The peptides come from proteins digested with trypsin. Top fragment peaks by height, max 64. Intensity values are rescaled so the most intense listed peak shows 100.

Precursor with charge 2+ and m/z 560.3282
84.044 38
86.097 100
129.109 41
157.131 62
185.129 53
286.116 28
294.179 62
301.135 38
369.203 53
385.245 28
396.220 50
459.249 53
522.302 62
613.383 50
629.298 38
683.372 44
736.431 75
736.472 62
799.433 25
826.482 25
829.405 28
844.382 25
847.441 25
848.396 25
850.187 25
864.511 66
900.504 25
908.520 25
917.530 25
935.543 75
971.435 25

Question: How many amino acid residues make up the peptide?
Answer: 10 residues long.

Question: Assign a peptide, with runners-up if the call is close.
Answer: ALAQTILDFK (0.99)

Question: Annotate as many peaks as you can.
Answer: 84.044 [immonium Q-NH3], 86.097 [immonium L/I], 157.131 [a2], 185.129 [b2], 294.179 [y2], 459.249 [y8-H2O++], 522.302 [y4], 736.431 [y6], 826.482 [b8], 847.441 [y7-NH3], 864.511 [y7], 917.530 [y8-H2O], 935.543 [y8]

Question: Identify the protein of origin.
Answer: Outer membrane beta-barrel protein (HG562_01390, A0AAE7P9H2, Helicobacter pylori), residues 425 to 434 (shared; other genes: 2).

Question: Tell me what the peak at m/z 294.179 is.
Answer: At m/z 294.179: y2, corresponding to the last 2 residues (FK), charge 1+.

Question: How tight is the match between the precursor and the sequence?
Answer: Compared with the calculated m/z (560.3241), the error amounts to +7.4 ppm.